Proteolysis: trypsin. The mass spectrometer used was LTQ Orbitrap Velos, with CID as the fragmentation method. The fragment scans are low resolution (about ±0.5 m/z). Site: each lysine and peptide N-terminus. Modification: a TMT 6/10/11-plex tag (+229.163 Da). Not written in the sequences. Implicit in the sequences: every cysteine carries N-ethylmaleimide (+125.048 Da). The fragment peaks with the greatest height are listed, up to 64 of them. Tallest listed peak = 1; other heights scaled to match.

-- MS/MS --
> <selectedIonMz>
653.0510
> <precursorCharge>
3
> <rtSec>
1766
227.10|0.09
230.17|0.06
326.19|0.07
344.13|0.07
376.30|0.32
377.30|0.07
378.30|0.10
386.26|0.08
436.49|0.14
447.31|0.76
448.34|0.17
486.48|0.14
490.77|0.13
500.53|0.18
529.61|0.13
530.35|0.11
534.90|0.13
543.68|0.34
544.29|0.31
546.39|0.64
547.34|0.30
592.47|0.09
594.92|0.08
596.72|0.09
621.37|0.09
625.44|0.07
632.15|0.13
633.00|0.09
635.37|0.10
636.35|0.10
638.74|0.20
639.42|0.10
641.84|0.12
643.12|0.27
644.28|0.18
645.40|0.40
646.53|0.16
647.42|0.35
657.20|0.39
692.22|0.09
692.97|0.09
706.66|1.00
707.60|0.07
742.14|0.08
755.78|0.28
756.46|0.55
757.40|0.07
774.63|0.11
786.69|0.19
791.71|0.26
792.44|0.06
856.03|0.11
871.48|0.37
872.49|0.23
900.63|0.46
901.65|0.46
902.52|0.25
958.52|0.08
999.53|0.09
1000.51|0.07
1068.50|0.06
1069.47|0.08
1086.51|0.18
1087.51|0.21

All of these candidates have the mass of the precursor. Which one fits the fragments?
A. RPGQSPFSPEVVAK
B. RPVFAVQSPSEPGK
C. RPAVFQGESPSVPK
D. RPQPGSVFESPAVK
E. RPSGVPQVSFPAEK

The answer is A, RPGQSPFSPEVVAK. b and y ion matches: 20 for A, 6 for B, 8 for C, 10 for D and 5 for E.

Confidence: 99%
Labelled peaks: y1 376.30, y1 isotope 377.30, b5 2+ 378.30, b1 386.26, y6 2+ 436.49, y2 447.31, y2 isotope 448.34, b7 2+ 500.53, b8-H2O 2+ 534.90, b8 2+ 543.68, y3 546.39, y3 isotope 547.34, b9 2+ 592.47, y4 645.40, y4 isotope 646.53, precursor-H2O 3+ 647.42, b10 2+ 657.20, b11 2+ 706.66, b12 2+ 755.78, y5 774.63, y13 2+ 786.69, b13 2+ 791.71, y6 871.48, y6 isotope 872.49, y7 958.52, b7 999.53, b7 isotope 1000.51, b8-H2O 1068.50, b8 1086.51